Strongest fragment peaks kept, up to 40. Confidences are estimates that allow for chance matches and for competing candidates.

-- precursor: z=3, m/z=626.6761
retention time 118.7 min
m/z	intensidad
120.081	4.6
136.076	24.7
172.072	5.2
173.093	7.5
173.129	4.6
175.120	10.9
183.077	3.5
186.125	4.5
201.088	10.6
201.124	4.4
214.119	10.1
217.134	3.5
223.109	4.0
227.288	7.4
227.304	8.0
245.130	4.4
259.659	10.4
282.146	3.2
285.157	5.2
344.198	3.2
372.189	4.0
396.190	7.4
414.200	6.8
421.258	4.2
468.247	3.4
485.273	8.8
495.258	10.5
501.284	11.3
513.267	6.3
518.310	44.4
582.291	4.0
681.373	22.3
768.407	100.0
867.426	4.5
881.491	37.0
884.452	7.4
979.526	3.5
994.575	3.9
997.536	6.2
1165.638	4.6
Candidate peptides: {"EAVNVSLGNLLSYPFVR": "confident"}
Modifications: none | Formula: C86H136N22O25 | Theoretical neutral mass: 1877.0047 Da | Explained intensity: 95% | Bonds covered: 11 of 16 | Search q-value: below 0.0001 | Neutral mass: 1877.006 Da | Residues the ladder does not order: E1-A2, V3-N4, S6-L7, G8-N9, F15-V16
Ions assigned:
120.081 → imm F
136.076 → imm Y
172.072 → internal GN
173.093 → a2+
173.129 → internal SL-CO
175.120 → y1+
183.077 → b2-H2O+
186.125 → internal VN-CO
201.088 → b2+
201.124 → internal SL
214.119 → internal VN
217.134 → internal PF-CO
245.130 → internal PF
259.659 → y4++
282.146 → b3-H2O+
285.157 → internal AVN
344.198 → internal PFV
372.189 → internal SLGN
396.190 → b4-H2O+
414.200 → b4+
421.258 → y3+
485.273 → a5+
495.258 → b5-H2O+
501.284 → y4-NH3+
513.267 → b5+
518.310 → y4+
582.291 → b6-H2O+
681.373 → y5+
768.407 → y6+
867.426 → b9-NH3+
881.491 → y7+
884.452 → b9+
979.526 → b10-H2O+
994.575 → y8+
997.536 → b10+
1165.638 → y10+

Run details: The sample was taken from Arabidopsis thaliana. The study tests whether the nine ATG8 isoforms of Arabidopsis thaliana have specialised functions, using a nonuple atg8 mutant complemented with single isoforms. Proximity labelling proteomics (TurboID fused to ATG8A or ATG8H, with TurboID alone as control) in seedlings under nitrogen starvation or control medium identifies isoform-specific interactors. The sample: strain: Col-0; material: seedlings, 7-day-old; extract: streptavidin pull-down of biotinylated proteins, on-bead trypsin digest. Proteolytic enzyme: trypsin. Peptides were fragmented with HCD and the spectra were recorded on Orbitrap Exploris 480.